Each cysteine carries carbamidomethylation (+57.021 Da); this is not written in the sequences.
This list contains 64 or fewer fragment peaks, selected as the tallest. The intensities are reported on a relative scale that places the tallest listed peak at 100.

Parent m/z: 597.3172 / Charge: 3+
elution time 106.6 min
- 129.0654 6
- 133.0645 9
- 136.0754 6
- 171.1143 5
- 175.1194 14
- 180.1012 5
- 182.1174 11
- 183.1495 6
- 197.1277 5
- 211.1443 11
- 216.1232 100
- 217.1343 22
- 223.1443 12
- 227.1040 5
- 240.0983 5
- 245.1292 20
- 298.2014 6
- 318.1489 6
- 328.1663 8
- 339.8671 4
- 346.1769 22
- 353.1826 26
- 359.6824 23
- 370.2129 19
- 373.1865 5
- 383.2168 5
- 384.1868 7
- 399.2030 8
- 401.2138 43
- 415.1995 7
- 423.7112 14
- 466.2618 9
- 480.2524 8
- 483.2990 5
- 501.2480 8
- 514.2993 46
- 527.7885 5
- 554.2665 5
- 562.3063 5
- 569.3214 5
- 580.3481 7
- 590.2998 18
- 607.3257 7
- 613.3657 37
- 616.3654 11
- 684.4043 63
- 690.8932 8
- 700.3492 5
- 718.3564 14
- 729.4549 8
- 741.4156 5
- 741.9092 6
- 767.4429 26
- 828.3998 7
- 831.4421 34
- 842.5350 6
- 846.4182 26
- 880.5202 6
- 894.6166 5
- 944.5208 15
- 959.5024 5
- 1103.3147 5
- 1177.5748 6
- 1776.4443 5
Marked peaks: 175.1194 = y1+ +R, 401.2138 = y3+ +PE, 514.2993 = y4+ +L, 613.3657 = y5+ +V, 684.4043 = y6+ +A, 831.4421 = y7+ +M(+15.99), 944.5208 = y8+ +L, 245.1292 = b2+ +PF, 346.1769 = b3+ +T, 590.2998 = b5+ +PF, 718.3564 = b6+ +Q, 846.4182 = b7+ +Q, 959.5024 = b8+ +L, 1177.5748 = b10+ +M(+15.99)A, 384.1868 = y3-NH3+, 767.4429 = y7-CH4SO+, 527.7885 = y9-H2O++, 328.1663 = b3-H2O+, 700.3492 = b6-H2O+, 828.3998 = b7-H2O+, 217.1343 = a2+, 562.3063 = a5+, 171.1143 = int(AV), 183.1495 = int(LP-CO), 211.1443 = int(LP), 227.1040 = int(PE), 318.1489 = int(M(+15.99)AV), 373.1865 = int(PFQ), 501.2480 = int(PFQQ)
Suggested sequence: PFTPFQQLM(+15.99)AVLPER (very high)
Modifications: oxidation on M9 | Precursor mass error: +3.6 ppm | Bonds covered: 11 of 14 | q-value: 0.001 | Protein: 5'-3' exoribonuclease 1 (XRN1, P22147) | Position in protein: 585-599 | Species: Saccharomyces cerevisiae

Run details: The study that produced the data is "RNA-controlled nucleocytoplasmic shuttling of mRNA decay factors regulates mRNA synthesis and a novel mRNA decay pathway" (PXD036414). Sampled organism(s): Saccharomyces cerevisiae. Sample details: treatment: anti-FLAG pull-down (bait Xrn1-FLAG); extract: SDS-PAGE in-gel tryptic digest. Digestion of the proteins employed trypsin. Instrument: Q Exactive; fragmentation: HCD.